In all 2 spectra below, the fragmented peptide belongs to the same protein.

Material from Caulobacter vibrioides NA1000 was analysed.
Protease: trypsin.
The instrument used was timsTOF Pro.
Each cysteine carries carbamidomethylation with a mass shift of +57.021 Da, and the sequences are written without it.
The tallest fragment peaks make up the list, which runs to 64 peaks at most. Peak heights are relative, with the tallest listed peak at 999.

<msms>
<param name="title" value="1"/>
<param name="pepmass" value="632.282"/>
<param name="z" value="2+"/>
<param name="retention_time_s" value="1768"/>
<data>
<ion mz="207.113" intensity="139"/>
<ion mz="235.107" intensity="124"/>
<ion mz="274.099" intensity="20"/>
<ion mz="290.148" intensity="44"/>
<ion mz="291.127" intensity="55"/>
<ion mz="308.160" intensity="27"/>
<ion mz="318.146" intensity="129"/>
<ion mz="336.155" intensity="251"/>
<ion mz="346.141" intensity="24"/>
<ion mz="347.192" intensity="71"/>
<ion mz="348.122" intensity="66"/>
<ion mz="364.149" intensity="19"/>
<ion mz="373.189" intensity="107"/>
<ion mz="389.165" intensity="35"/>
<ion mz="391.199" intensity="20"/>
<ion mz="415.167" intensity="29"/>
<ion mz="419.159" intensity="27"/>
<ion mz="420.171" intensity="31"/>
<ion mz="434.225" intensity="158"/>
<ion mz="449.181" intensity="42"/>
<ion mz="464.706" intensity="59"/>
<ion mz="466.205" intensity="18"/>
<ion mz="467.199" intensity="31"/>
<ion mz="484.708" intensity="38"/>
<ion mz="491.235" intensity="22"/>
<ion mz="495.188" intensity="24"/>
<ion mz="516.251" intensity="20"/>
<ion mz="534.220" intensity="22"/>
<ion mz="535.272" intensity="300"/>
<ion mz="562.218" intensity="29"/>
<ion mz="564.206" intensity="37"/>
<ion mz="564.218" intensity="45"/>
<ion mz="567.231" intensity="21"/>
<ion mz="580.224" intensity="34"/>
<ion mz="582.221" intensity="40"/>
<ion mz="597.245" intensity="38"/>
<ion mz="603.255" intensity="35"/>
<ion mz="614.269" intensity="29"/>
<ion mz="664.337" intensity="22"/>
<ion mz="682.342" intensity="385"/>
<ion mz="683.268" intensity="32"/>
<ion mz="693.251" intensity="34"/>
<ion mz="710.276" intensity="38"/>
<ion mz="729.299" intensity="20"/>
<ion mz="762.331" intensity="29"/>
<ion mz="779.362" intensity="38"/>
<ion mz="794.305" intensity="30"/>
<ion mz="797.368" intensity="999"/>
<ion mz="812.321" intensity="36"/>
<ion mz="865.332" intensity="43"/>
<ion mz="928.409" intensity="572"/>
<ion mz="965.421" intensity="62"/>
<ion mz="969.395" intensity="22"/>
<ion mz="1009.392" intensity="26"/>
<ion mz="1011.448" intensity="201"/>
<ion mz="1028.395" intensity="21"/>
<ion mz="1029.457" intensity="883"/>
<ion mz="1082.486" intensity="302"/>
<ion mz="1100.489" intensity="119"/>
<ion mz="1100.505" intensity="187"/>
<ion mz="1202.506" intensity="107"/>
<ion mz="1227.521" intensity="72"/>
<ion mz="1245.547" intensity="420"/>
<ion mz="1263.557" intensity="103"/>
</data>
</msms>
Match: YATMDFTSEAK
Chance of being right: 0.99
Alternatives: none
Peaks accounted for: 207.113 a2+ | 235.107 b2+ | 308.160 a3+ | 318.146 b3-H2O+ | 336.155 b3+ | 346.141 int DFT-H2O | 347.192 y3+ | 348.122 int TMD | 364.149 int DFT | 389.165 int TSEA | 419.159 int ATMD | 434.225 y4+ | 449.181 b4-H2O+ | 464.706 y8++ | 467.199 b4+ | 495.188 int TMDF | 535.272 y5+ | 564.218 b5-H2O+ | 582.221 b5+ | 664.337 y6-H2O+ | 682.342 y6+ | 729.299 b6+ | 779.362 y7-H2O+ | 797.368 y7+ | 812.321 b7-H2O+ | 928.409 y8+ | 1011.448 y9-H2O+ | 1028.395 b9-H2O+ | 1029.457 y9+ | 1082.486 y10-H2O+ | 1100.489 y10+ | 1263.557 precursor+

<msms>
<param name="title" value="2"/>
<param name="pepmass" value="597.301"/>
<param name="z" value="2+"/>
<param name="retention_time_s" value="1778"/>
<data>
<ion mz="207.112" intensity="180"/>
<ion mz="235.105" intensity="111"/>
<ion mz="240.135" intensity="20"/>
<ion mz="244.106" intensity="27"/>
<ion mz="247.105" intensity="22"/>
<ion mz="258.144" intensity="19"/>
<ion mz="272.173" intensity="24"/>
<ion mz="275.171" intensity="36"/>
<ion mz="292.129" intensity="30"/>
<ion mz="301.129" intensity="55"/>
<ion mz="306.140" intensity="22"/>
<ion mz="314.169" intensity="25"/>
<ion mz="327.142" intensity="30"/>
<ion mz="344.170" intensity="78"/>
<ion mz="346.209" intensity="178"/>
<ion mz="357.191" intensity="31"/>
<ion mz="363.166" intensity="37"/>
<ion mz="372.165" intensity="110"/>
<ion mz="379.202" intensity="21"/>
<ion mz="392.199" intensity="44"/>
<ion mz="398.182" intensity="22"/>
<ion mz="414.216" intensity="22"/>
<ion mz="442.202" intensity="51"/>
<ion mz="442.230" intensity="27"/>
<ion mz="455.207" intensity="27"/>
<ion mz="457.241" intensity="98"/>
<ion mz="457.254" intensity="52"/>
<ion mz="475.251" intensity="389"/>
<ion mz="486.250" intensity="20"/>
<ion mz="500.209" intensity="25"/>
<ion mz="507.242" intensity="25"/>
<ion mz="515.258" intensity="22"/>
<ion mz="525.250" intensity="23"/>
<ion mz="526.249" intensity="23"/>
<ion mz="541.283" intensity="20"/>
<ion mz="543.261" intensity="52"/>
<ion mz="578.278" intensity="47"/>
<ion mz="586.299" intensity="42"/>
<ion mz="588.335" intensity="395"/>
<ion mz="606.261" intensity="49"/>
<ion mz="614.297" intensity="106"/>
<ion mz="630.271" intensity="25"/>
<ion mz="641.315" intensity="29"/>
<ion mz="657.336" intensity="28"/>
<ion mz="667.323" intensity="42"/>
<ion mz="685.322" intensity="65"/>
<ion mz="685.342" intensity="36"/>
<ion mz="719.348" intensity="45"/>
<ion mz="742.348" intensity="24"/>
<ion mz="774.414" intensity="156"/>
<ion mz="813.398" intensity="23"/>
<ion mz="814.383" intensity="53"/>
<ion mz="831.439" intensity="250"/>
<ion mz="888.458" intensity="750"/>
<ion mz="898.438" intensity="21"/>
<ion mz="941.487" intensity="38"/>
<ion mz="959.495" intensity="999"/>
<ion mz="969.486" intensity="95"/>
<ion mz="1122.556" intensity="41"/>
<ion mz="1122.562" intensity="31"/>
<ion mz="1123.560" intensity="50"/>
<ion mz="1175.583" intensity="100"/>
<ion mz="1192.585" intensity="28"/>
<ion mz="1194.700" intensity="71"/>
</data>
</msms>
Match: AYAGGWIEAQK
Chance of being right: 0.99
Alternatives: none
Peaks accounted for: 207.112 a2+ | 235.105 b2+ | 244.106 int GW | 258.144 y2-NH3+ | 275.171 y2+ | 292.129 int YAG | 301.129 int GGW | 314.169 int IEA | 346.209 y3+ | 357.191 int GWI | 363.166 b4+ | 372.165 int AGGW | 414.216 int GGWI | 442.230 int IEAQ | 457.241 y4-H2O+ | 475.251 y4+ | 588.335 y5+ | 606.261 b6+ | 719.348 b7+ | 774.414 y6+ | 831.439 y7+ | 888.458 y8+ | 941.487 y9-H2O+ | 959.495 y9+ | 1122.556 y10+ | 1123.560 y10+ iso1

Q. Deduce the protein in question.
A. Isoleucine--tRNA ligase (ileS, Q9AAA5).

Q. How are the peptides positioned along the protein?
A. AYAGGWIEAQK (143-153), YATMDFTSEAK (169-179).

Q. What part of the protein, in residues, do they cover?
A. 2% of the sequence (22 out of 969 residues).